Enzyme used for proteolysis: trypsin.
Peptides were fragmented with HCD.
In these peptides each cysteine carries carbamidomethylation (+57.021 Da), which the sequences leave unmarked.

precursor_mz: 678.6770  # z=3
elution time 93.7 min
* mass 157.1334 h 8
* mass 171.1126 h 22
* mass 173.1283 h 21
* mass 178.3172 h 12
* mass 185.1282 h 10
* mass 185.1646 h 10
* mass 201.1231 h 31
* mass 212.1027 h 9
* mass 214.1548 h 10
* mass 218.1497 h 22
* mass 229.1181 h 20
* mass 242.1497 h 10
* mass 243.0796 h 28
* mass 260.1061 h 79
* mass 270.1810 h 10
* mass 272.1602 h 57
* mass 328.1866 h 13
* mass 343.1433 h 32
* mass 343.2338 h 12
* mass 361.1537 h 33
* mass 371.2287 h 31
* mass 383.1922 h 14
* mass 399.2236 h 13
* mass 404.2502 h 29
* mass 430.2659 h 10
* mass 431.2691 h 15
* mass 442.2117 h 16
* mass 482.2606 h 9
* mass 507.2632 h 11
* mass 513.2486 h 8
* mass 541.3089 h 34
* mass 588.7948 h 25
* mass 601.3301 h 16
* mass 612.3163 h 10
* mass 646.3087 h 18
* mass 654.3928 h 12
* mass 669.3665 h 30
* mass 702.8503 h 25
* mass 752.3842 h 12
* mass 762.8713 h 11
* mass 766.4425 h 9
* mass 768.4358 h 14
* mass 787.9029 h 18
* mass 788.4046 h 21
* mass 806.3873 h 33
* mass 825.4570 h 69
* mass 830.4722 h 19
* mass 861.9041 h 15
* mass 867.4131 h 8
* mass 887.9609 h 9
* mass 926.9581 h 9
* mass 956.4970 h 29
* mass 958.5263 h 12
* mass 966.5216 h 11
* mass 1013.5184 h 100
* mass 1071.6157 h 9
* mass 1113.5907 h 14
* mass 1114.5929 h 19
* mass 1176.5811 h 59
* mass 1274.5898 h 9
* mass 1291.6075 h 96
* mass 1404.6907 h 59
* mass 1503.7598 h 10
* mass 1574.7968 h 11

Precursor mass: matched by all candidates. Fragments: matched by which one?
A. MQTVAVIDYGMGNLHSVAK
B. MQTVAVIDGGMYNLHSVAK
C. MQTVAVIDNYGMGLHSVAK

MQTVAVIDYGMGNLHSVAK, choice A. Tally of matched b and y ions: 22 for A, 18 for B and 17 for C.

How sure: 0.99
Fragment assignments:
* 171.1126 = internal-VA
* 201.1231 = y2-NH3
* 218.1497 = y2
* 229.1181 = internal-ID
* 243.0796 = b2-NH3
* 260.1061 = b2
* 270.1810 = internal-VAV
* 272.1602 = internal-TVA
* 328.1866 = internal-VID
* 343.1433 = b3-H2O
* 361.1537 = b3
* 371.2287 = internal-TVAV
* 399.2236 = internal-AVID
* 404.2502 = y4
* 442.2117 = b4-H2O
* 507.2632 = y10^2+
* 513.2486 = b5-H2O
* 541.3089 = y5
* 588.7948 = y11^2+
* 612.3163 = b6-H2O
* 646.3087 = y12^2+
* 654.3928 = y6
* 702.8503 = y13^2+
* 752.3842 = y14^2+
* 768.4358 = y7
* 787.9029 = y15^2+
* 788.4046 = y15^2+ iso1
* 825.4570 = y8
* 887.9609 = y17^2+
* 956.4970 = y9
* 1013.5184 = y10
* 1176.5811 = y11
* 1274.5898 = y12-NH3
* 1291.6075 = y12
* 1404.6907 = y13
* 1503.7598 = y14
* 1574.7968 = y15